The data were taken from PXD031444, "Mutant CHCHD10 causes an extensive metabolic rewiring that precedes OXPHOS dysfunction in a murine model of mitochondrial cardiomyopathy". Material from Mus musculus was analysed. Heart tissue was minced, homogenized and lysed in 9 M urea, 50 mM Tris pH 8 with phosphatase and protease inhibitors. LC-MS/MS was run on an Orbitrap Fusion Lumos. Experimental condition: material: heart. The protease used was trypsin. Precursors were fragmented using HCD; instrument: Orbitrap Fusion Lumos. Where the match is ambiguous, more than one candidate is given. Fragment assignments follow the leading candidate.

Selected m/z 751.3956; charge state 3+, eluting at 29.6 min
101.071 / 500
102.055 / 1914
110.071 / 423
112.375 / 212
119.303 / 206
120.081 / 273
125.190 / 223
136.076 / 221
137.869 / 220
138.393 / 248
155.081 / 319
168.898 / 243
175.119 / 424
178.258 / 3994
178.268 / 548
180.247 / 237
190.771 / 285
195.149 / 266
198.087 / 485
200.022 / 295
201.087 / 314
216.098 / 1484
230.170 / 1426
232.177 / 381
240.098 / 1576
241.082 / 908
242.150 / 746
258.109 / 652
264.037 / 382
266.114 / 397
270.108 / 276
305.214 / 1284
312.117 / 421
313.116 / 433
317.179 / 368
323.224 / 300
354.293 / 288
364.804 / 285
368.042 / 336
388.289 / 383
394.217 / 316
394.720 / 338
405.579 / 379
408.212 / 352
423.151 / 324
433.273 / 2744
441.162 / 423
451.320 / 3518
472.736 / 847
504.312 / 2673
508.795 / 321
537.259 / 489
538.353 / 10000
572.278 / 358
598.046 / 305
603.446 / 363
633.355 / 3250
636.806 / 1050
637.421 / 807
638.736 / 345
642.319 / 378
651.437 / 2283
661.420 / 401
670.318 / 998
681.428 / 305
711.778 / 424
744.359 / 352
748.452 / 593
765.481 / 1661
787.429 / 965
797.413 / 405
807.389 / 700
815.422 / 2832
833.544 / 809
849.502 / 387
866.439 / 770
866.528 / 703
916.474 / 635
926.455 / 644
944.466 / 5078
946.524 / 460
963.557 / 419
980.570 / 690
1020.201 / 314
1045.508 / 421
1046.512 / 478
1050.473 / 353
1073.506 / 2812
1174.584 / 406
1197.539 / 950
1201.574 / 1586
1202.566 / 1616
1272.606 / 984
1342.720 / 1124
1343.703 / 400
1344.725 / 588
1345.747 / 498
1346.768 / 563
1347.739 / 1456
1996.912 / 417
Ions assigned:
451.320 y1
538.353 y2
651.437 y3
765.481 y4
866.528 y5
980.570 y6
433.273 b1
504.312 b2
633.355 b3
815.422 b5
944.466 b6
1073.506 b7
1201.574 b8
1272.606 b9
748.452 y4-17
849.502 y5-17
797.413 b5-18
926.455 b6-18
787.429 a5
916.474 a6
1045.508 a7
198.087 internal-NT-18
201.087 internal-AE
216.098 internal-NT
240.098 internal-EQ-18
241.082 internal-EE[Dehydrated]
258.109 internal-EQ
312.117 internal-AEE[Dehydrated]
441.162 internal-EE[Dehydrated]AE
101.071 imm(Q)
102.055 imm(E)
305.214 tag ion
1046.512 a7 M+1
Top candidate: [TMTpro]-QAEE[Dehydrated]AEEQANTNLSK[TMTpro]
Assignment confidence: 85%
Next best: none close
Mods: a TMTpro tag on the N-terminus, dehydration on E4 and a TMTpro tag on K15; Chemical formula: C82[13C]14H156N22[15N]4O35; Calculated monoisotopic mass: 2251.1577 Da; Precursor error: +3.2 ppm; Intensity explained: 61%; Cleavages seen: 13 of 14; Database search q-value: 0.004; Observed mass: 2251.165 Da; Stretches of unproven order: E4-A5